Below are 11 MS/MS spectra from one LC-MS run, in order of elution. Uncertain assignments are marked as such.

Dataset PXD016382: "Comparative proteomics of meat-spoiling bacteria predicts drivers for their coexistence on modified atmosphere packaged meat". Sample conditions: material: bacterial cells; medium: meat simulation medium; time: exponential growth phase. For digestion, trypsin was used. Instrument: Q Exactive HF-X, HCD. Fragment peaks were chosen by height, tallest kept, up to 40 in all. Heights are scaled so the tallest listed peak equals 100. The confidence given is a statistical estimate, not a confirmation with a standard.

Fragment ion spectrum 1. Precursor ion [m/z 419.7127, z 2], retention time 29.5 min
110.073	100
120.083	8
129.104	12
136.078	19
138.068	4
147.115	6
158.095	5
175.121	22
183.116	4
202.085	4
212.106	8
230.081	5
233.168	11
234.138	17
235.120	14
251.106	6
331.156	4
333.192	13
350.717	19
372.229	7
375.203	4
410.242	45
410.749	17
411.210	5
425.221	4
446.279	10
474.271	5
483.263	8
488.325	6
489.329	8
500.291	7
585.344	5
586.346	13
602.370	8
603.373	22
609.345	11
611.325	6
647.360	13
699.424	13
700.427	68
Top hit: NDYLSAR, toss-up, 60% / NDYISAR, long shot, 35%
I/L variants: identical fragment masses.
Fragment annotation for the leading candidate: 136.078 [imm Y], 158.095 [y1-NH3], 175.121 [y1], 202.085 [a2], 230.081 [b2], 333.192 [y3], 446.279 [y4], 609.345 [y5]

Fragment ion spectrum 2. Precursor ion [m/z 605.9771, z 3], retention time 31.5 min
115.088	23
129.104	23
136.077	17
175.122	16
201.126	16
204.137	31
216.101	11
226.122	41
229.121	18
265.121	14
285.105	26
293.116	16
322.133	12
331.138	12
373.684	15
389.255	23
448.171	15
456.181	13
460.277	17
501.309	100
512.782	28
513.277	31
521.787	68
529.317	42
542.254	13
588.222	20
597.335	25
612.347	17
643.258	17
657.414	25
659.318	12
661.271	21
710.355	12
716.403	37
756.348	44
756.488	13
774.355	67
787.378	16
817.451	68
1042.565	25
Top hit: M[+15.9949]TTSHSLPQTSQPSIGK, very likely, 90%
Explained intensity: 66%
Fragment annotation: 129.104 [y1-H2O], 201.126 [int. SL], 204.137 [y2], 216.101 [int. SQ], 226.122 [int. PQ], 322.133 [b6-H2O++], 331.138 [b6++], 501.309 [y5], 512.782 [y10-H2O++], 513.277 [y10-NH3++], 521.787 [y10++], 542.254 [b10-NH3++], 612.347 [y6-NH3], 643.258 [b6-H2O], 661.271 [b6], 710.355 [b7-CH4SO], 716.403 [y7], 756.348 [b7-H2O], 774.355 [b7], 817.451 [y8], 1042.565 [y10]

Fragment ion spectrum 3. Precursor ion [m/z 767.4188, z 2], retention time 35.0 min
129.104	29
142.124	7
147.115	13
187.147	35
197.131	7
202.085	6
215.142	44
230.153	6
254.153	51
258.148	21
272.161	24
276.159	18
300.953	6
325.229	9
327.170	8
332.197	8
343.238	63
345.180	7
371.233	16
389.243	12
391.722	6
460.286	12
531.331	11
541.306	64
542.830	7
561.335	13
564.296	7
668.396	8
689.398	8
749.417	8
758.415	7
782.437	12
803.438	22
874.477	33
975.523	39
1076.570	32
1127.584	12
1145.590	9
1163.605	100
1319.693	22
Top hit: LTGVSTTANQTAIEK, near certain, 99%
Explained intensity: 87%
Fragment annotation: 129.104 [y1-H2O], 147.115 [y1], 187.147 [a2], 197.131 [b2-H2O], 215.142 [b2], 254.153 [b3-H2O], 258.148 [y2-H2O], 272.161 [b3], 276.159 [y2], 343.238 [a4], 345.180 [int. TGVS], 371.233 [b4], 389.243 [y3], 460.286 [y4], 541.306 [b6-H2O], 561.335 [y5], 689.398 [y6], 758.415 [parent-H2O++], 803.438 [y7], 874.477 [y8], 975.523 [y9], 1076.570 [y10], 1127.584 [b12-H2O], 1145.590 [b12], 1163.605 [y11], 1319.693 [y13]

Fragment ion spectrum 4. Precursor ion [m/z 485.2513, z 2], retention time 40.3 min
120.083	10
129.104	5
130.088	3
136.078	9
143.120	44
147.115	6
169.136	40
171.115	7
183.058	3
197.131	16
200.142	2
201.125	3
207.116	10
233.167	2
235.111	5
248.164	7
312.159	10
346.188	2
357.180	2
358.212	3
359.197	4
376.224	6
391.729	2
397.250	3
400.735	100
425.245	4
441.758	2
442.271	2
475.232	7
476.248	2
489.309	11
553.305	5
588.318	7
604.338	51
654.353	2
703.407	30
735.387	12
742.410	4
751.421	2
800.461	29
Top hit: AYFLENGR, very likely, 90%
Explained intensity: 14%
Fragment annotation: 120.083 [imm F], 136.078 [imm Y], 207.116 [a2], 235.111 [b2], 346.188 [y3], 475.232 [y4], 476.248 [parent-H2O++], 588.318 [y5], 735.387 [y6]
Likely also present: GIPVDIQTK [z=2] - 147.115 [y1], 171.115 [b2], 248.164 [y2], 376.224 [y3], 489.309 [y4], 604.338 [y5], 703.407 [y6], 800.461 [y7]

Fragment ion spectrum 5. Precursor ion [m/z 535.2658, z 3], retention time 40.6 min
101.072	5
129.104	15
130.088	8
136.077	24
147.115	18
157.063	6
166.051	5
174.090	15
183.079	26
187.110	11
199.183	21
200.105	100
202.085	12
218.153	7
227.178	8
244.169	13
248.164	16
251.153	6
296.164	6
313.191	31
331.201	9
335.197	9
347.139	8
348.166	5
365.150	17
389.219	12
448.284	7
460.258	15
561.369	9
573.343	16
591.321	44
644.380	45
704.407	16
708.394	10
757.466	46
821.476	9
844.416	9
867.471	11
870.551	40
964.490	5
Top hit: LHDMSDDTQLLSTK, very likely, 90%
Explained intensity: 13% | Protein match: Uncharacterized protein (C122C_0545, A0A9Q3SWJ9)
Fragment annotation: 101.072 [imm Q], 129.104 [y1-H2O], 130.088 [y1-NH3], 147.115 [y1], 248.164 [y2], 251.153 [b2], 335.197 [y3], 448.284 [y4], 561.369 [y5]
Likely also present: AQIIALANQK [z=2] - 200.105 [b2], 313.191 [b3], 389.219 [y3], 460.258 [y4], 573.343 [y5], 644.380 [y6], 757.466 [y7], 870.551 [y8]

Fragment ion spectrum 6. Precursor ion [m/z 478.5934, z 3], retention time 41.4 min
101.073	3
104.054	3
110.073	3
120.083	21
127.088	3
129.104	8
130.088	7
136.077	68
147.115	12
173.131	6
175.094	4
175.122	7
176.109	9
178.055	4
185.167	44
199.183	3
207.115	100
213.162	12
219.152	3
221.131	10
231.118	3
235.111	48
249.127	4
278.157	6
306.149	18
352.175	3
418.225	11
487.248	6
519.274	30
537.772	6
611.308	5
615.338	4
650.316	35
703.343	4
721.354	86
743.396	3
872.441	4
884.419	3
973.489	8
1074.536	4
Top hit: LVFTTEQHSIMK, near certain, 99%
Explained intensity: 26% | Protein match: MFS transporter (KIJ07_04690, A0ABS7V2V4)
Fragment annotation: 101.073 [imm Q], 104.054 [imm M], 110.073 [imm H], 120.083 [imm F], 129.104 [y1-H2O], 130.088 [y1-NH3], 147.115 [y1], 185.167 [a2], 213.162 [b2], 278.157 [y2], 487.248 [y8++], 537.772 [y9++], 611.308 [y10++], 615.338 [y5], 743.396 [y6], 872.441 [y7], 973.489 [y8], 1074.536 [y9]
Likely also present: AYAMTGWR [z=2] - 175.122 [y1], 235.111 [b2], 306.149 [b3], 418.225 [y3], 519.274 [y4], 650.316 [y5], 721.354 [y6], 884.419 [y7]

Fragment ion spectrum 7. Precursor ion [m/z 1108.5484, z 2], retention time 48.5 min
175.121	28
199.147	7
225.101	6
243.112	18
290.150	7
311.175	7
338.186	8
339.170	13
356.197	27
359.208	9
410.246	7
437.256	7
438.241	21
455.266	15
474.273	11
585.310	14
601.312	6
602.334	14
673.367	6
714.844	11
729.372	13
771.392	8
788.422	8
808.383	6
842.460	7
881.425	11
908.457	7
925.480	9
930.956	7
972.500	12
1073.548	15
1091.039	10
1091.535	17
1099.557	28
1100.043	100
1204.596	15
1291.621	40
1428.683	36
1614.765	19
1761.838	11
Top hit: QNIVFWHSMTGQNAQAIDR, near certain, 99%
Explained intensity: 81%
Fragment annotation: 175.121 [y1], 225.101 [b2-H2O], 243.112 [b2], 290.150 [y2], 338.186 [b3-H2O], 339.170 [b3-NH3], 356.197 [b3], 437.256 [b4-H2O], 438.241 [b4-NH3], 455.266 [b4], 474.273 [y4], 585.310 [b5-NH3], 602.334 [b5], 673.367 [y6], 714.844 [y13++], 771.392 [b6-NH3], 788.422 [b6], 881.425 [y15++], 908.457 [b7-NH3], 925.480 [b7], 930.956 [y16++], 972.500 [y9], 1073.548 [y10], 1100.043 [parent-NH3++], 1204.596 [y11], 1291.621 [y12], 1428.683 [y13], 1614.765 [b14], 1761.838 [y15]
Likely also present: VVIAQTTGNQFNVIGAGNAPSR [z=2] - 199.147 [b2], 359.208 [y3], 601.312 [y6], 729.372 [y8], 842.460 [y9]

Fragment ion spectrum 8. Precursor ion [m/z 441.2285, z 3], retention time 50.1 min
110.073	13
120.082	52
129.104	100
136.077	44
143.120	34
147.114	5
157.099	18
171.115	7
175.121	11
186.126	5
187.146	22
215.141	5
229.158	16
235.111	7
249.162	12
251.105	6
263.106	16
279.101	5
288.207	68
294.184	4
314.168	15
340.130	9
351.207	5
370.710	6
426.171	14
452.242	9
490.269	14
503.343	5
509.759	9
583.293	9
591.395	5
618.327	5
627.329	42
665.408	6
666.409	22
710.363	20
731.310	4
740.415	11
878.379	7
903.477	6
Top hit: GVFDYIHSDIR, near certain, 99%
Explained intensity: 72%
Fragment annotation: 110.073 [imm H], 120.082 [imm F], 129.104 [a2], 136.077 [imm Y], 157.099 [b2], 175.121 [y1], 235.111 [int. FD-CO], 251.105 [int. DY-CO], 263.106 [int. FD], 279.101 [int. DY], 288.207 [y2], 314.168 [y5++], 340.130 [int. HSD], 370.710 [y6++], 426.171 [int. FDY], 452.242 [y7++], 490.269 [y4], 509.759 [y8++], 583.293 [y9++], 627.329 [y5], 740.415 [y6], 903.477 [y7]

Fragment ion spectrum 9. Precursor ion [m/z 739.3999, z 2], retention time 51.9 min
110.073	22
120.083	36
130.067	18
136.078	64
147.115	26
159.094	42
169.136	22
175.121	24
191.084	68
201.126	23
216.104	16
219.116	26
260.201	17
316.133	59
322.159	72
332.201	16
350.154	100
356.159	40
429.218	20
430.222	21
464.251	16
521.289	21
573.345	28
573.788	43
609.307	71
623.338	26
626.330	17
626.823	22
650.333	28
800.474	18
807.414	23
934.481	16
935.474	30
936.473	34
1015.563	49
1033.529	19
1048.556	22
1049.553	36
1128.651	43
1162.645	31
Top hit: YWLSQNIANQIK, near certain, 99%
Explained intensity: 35% | Protein match: Pore-forming protein (C122C_0331, A0A9Q3SUL5)
Fragment annotation: 136.078 [imm Y], 147.115 [y1], 159.094 [imm W], 260.201 [y2], 322.159 [a2], 350.154 [b2], 573.345 [y5], 800.474 [y7], 1015.563 [y9], 1128.651 [y10]

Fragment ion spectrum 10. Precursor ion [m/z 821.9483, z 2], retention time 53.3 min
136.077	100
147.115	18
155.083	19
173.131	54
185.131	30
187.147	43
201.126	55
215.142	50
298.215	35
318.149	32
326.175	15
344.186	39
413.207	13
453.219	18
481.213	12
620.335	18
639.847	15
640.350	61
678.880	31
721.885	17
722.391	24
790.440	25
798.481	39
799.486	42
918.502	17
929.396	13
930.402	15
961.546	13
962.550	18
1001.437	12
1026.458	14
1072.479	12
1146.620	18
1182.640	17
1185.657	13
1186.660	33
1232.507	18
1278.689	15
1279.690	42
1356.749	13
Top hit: ELPAVEISKDVWEK, toss-up, 55% / SLYPGYYPQLAIEK via the M+1 peak, long shot, 15% / anything else, long shot, 30%
The fragments do not clearly separate these candidates.
Fragment annotation for the leading candidate: 147.115 [y1], 215.142 [a2]

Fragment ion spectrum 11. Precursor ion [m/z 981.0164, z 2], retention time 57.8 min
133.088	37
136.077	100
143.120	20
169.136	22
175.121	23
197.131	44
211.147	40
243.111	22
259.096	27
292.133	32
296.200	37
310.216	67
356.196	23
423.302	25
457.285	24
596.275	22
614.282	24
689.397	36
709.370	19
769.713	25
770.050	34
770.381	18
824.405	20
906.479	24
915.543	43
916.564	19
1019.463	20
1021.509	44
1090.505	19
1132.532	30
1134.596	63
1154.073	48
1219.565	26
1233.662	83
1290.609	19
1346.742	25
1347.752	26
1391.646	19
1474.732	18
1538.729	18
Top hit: LPVLFTASPYYQGMM[+15.9949]VK, toss-up, 45% / LPVLFTASPYYQGM[+15.9949]MVK, toss-up, 40%
The peaks do not settle the modification site.
Fragment annotation for the leading candidate: 136.077 [imm Y], 211.147 [b2], 310.216 [b3], 423.302 [b4], 457.285 [int. PVLF], 1132.532 [y9], 1219.565 [y10], 1290.609 [y11], 1391.646 [y12], 1474.732 [y13-CH4SO], 1538.729 [y13]
Likely also present: EEINQIVIDENVEFIR [z=2] - 175.121 [y1], 259.096 [b2], 614.282 [b5], 906.479 [y7], 1021.509 [y8], 1134.596 [y9], 1233.662 [y10], 1346.742 [y11]